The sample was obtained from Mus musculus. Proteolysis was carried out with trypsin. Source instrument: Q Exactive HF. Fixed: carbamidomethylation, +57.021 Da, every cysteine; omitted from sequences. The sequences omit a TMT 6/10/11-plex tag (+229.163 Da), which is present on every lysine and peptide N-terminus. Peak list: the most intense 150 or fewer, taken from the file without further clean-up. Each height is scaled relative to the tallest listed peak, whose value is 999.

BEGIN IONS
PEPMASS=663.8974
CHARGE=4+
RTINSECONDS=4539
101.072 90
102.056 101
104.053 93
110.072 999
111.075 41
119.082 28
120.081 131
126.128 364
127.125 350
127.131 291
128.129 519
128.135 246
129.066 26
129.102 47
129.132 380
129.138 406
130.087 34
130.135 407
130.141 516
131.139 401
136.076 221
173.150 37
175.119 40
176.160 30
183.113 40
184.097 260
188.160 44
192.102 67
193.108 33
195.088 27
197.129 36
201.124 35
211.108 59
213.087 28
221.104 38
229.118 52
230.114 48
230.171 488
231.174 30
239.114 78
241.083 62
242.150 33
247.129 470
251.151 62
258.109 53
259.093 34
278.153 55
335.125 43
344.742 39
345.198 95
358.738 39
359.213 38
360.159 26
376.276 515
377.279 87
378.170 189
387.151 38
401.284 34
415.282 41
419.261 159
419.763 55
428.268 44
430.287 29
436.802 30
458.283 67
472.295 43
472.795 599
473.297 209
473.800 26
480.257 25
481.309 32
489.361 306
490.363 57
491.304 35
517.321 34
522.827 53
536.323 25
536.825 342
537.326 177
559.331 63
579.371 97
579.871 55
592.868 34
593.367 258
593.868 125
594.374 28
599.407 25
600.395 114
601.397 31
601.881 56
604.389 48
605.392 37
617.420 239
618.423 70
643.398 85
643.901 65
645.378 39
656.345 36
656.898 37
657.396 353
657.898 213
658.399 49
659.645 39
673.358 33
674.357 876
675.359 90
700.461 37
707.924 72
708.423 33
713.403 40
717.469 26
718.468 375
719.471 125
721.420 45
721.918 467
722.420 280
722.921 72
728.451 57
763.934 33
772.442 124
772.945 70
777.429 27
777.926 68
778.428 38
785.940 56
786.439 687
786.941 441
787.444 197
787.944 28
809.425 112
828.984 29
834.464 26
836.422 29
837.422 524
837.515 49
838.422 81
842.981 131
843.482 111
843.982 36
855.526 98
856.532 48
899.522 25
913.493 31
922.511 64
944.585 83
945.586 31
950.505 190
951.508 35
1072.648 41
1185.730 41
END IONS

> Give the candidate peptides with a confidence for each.
EKIDQLQEELLHTQLK, probability 0.99

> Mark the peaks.
101.072: imm. Q
102.056: imm. E
110.072: imm. H
111.075: imm. H 13C
126.128: tag reporter
127.125: tag reporter
127.131: tag reporter
128.129: tag reporter
128.135: tag reporter
129.132: tag reporter
129.138: tag reporter
130.135: tag reporter
130.141: tag reporter
131.139: tag reporter
201.124: internal ID-CO
221.104: internal HT-H2O
229.118: internal ID
230.114: internal TQ
230.171: intact tag
231.174: intact tag 13C
239.114: internal HT
241.083: internal EE-H2O
242.150: internal QL
251.151: internal LH
258.109: internal QE
259.093: internal EE
358.738: b(2)(2+)
359.213: b(1)
376.276: y(1)
377.279: y(1) 13C
387.151: internal QEE
415.282: b(3)(2+)
419.261: y(5)-H2O(2+)
419.763: y(5)-H2O(2+) 13C
428.268: y(5)(2+)
472.795: b(4)(2+)
473.297: b(4)(2+) 13C
473.800: b(4)(2+) 13C2
480.257: internal LHTQ
489.361: y(2)
490.363: y(2) 13C
536.825: b(5)(2+)
537.326: b(5)(2+) 13C
593.367: b(6)(2+)
593.868: b(6)(2+) 13C
594.374: b(6)(2+) 13C2
599.407: y(3)-H2O
600.395: y(3)-NH3
601.397: y(3)-NH3 13C
617.420: y(3)
618.423: y(3) 13C
657.396: b(7)(2+)
657.898: b(7)(2+) 13C
658.399: b(7)(2+) 13C2
659.645: precursor-NH3(4+)
700.461: y(4)-H2O
713.403: b(8)-NH3(2+)
718.468: y(4)
719.471: y(4) 13C
721.918: b(8)(2+)
722.420: b(8)(2+) 13C
722.921: b(8)(2+) 13C2
777.429: b(9)-H2O(2+)
777.926: b(9)-NH3(2+)
778.428: b(9)-NH3(2+) 13C
786.439: b(9)(2+)
786.941: b(9)(2+) 13C
787.444: b(9)(2+) 13C2
787.944: b(9)(2+) 13C3
834.464: b(10)-NH3(2+)
837.515: y(5)-H2O
842.981: b(10)(2+)
843.482: b(10)(2+) 13C
843.982: b(10)(2+) 13C2
855.526: y(5)
856.532: y(5) 13C
899.522: b(11)(2+)
944.585: b(4)
945.586: b(4) 13C
1072.648: b(5)
1185.730: b(6)

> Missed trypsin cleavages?
Yes; the enzyme missed 1, after K2.